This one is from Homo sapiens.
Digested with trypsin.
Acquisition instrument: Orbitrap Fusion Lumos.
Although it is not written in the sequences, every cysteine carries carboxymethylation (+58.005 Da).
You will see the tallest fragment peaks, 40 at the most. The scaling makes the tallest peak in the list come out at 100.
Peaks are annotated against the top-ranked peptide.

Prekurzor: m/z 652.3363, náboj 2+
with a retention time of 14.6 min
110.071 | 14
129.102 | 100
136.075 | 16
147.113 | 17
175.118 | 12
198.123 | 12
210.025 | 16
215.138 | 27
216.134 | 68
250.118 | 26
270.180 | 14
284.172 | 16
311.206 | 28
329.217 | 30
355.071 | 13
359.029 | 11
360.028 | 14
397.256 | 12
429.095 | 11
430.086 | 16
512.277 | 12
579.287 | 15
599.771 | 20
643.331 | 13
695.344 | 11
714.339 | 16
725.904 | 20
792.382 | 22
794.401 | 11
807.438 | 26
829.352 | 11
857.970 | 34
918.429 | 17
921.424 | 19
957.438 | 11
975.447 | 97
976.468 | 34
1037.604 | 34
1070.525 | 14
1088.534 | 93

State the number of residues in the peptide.
The peptide is 12 residues long.

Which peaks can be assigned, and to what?
y1	147.113
y2	284.172
y3	397.256
y4	512.277
y6	714.339
y8	918.429
y9	975.447
y10	1088.534
b2	216.134
b3	329.217
b8	792.382
b11²⁺	579.287
y1-H2O	129.102
y9-H2O	957.438
y10-H2O	1070.525
b2-H2O	198.123
b3-H2O	311.206
parent-H2O²⁺	643.331
imm H	110.071

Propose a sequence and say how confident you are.
SKLGGFSDDLHK
Match confidence: firm
Competing matches: -